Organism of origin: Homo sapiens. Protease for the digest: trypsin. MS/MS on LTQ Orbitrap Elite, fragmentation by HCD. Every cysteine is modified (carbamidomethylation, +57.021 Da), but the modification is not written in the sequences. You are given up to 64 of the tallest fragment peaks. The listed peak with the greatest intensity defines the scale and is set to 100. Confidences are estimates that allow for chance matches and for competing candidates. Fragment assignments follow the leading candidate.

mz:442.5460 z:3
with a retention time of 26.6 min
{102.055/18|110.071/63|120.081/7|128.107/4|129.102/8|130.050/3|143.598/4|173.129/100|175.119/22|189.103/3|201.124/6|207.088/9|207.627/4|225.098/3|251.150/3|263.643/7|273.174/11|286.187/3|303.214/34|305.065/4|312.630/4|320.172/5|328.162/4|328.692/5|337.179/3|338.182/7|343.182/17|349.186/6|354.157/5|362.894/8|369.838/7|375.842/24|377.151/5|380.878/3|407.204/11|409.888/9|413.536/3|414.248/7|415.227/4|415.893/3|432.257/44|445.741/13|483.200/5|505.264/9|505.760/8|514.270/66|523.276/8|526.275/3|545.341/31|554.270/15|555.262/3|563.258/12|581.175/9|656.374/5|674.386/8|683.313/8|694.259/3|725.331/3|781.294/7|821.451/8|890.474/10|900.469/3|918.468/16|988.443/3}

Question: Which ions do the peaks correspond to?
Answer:
175.119	y1 +R
303.214	y2 +K
432.257	y3 +E
545.341	y4 +L
273.174	y4 2+
674.386	y5 +E
821.451	y6 +F
988.443	y7 +S(ph)
563.258	y8 2+ +H
375.842	y8 3+
413.536	y9 3+ +I
201.124	b2 +SI
338.182	b3 +H
781.294	b6 +S(ph)FE
286.187	y2-NH3
143.598	y2-NH3 2+
414.248	y3-H2O
415.227	y3-NH3
207.627	y3-H2O 2+
656.374	y5-H2O
328.692	y5-H2O 2+
890.474	y7-H3PO4
445.741	y7-H3PO4 2+
514.270	y8-H3PO4 2+
320.172	b3-H2O
407.204	b4-H3PO4
554.270	b5-H3PO4
683.313	b6-H3PO4
173.129	a2
409.888	precursor-H3PO4 3+
251.150	int(IH)
305.065	int(HS(ph))
581.175	int(HS(ph)FE)
102.055	Imm-E
110.071	Imm-H
120.081	Imm-F

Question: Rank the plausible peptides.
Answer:
1. SIHS(ph)FELEKR [high]